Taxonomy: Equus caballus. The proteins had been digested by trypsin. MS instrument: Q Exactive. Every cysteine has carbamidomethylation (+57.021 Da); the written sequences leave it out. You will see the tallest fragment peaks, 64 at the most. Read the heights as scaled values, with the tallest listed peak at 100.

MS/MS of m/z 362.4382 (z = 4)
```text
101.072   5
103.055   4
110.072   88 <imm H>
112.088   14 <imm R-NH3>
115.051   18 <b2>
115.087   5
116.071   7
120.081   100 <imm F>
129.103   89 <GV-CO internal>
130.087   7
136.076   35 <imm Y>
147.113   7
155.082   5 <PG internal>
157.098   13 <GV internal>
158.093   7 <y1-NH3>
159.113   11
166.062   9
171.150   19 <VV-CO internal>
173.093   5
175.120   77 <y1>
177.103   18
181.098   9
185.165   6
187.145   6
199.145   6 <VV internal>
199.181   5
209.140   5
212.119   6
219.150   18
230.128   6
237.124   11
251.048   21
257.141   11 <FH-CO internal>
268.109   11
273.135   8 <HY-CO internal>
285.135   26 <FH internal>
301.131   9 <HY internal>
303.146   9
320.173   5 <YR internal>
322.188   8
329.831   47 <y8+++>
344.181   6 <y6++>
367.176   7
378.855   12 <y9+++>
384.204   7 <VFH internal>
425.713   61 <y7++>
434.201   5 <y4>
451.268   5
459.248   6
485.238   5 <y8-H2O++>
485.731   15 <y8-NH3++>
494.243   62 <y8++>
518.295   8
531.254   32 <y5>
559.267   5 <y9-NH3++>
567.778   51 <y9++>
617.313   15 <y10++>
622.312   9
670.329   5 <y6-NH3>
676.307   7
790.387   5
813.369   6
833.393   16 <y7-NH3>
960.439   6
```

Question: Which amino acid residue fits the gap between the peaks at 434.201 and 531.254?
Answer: The spacing of 97.053 matches proline (P), whose residue mass is 97.053.

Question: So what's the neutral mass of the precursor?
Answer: 1445.724 Da, calculated as (m/z − 1.00728) × 4.

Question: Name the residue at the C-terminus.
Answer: That is arginine (R).

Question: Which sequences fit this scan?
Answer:
  GGVVFHYRPGSDR (0.99)

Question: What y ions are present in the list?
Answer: y1, y4, y5, y6, y7, y8, y9 and y10.

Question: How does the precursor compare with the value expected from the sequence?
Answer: The theoretical m/z is 362.4364, which gives an error of +5.0 ppm.

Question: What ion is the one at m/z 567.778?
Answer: The ion y9++ accounts for m/z 567.778: the last 9 residues (FHYRPGSDR), charge 2+.

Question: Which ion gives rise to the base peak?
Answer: m/z 120.081 corresponds to imm F, i.e. the immonium ion of phenylalanine.